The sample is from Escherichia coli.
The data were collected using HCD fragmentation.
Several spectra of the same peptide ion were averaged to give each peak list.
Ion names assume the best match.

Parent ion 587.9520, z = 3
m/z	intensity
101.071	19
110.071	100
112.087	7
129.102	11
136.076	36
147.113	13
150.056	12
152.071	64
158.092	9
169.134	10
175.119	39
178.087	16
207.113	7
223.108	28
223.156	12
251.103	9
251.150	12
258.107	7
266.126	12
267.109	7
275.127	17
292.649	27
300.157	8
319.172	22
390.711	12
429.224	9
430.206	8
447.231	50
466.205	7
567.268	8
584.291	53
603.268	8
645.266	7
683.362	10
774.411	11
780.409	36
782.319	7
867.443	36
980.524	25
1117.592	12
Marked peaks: {"y1 +R": 175.119, "y3 +SG": 319.172, "y4 +Q": 447.231, "y5 +H": 584.291, "y5++": 292.649, "y6 +V": 683.362, "y7 +P": 780.409, "y7++": 390.711, "y8 +S": 867.443, "y9 +L": 980.524, "y10 +H": 1117.592, "b2 +Y[Oxidation]A": 251.103, "b5 +QEH": 645.266, "b6 +H": 782.319, "y1-NH3": 158.092, "y4-H2O": 429.224, "y4-NH3": 430.206, "y5-NH3": 567.268, "a1": 152.071, "a2": 223.108, "internal HL-CO": 223.156, "internal HL": 251.150, "internal QE": 258.107, "internal HQ": 266.126, "internal EH": 267.109, "internal HH": 275.127, "internal AQEH": 466.205, "imm. Q": 101.071, "imm. H": 110.071, "imm. R-NH3": 112.087, "imm. Y": 136.076}
Candidate: Y[Oxidation]AQEHHLSPVHQSGR (confidence 0.99)
PTMs: oxidation on Y1
Matched intensity: 88%
Species: Escherichia coli